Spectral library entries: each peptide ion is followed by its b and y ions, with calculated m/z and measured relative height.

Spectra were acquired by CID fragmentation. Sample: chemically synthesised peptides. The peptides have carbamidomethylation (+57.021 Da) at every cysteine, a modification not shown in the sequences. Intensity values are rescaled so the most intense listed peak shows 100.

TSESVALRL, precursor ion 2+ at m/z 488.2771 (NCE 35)
189.0870, int 16 b2
286.2000, int 3 y5^2+
288.2030, int 36 y2
318.1296, int 7 b3
329.7159, int 2 y6^2+
394.2372, int 7 y7^2+
401.2871, int 31 y3
405.1616, int 22 b4
422.7298, int 100 b8^2+
437.7533, int 2 y8^2+
472.3242, int 99 y4
504.2300, int 16 b5
571.3926, int 23 y5
575.2672, int 8 b6
658.4246, int 44 y6
688.3512, int 8 b7
787.4672, int 38 y7
844.4523, int 18 b8
874.4993, int 2 y8

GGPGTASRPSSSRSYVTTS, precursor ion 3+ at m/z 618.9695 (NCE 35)
207.0975, int 4 y2
269.1244, int 2 b4
308.1452, int 4 y3
370.1721, int 4 b5
441.2092, int 4 b6
478.2332, int 8 b11^2+
521.7493, int 2 b12^2+
537.7567, int 24 y10^2+
570.2770, int 8 y5
586.2831, int 10 y11^2+
599.7998, int 4 b13^2+
657.3090, int 4 y6
664.3337, int 6 y12^2+
684.3423, int 4 b8
707.8497, int 24 y13^2+
724.8475, int 12 b15^2+
743.3682, int 35 y14^2+
774.3817, int 49 b16^2+
793.8921, int 22 y15^2+
813.4101, int 6 y7
822.4028, int 12 y16^2+
824.9055, int 100 b17^2+
868.4272, int 76 b10
870.9292, int 4 y17^2+
875.4294, int 12 b18^2+
899.4399, int 6 y18^2+
900.4421, int 4 y8

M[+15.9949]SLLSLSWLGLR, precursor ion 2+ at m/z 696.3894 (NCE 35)
235.0747, int 15 b2
288.2030, int 6 y2
345.2245, int 32 y3
348.1588, int 37 b3
458.3085, int 23 y4
461.2428, int 19 b4
548.2748, int 9 b5
579.3557, int 3 y10^2+
644.3879, int 32 y5
661.3589, int 15 b6
731.4199, int 67 y6
748.3909, int 7 b7
844.5040, int 29 y7
931.5359, int 100 y8
934.4703, int 4 b8
1044.6200, int 62 y9
1047.5543, int 16 b9
1104.5758, int 6 b10
1157.7041, int 11 y10
1217.6599, int 7 b11
1244.7361, int 2 y11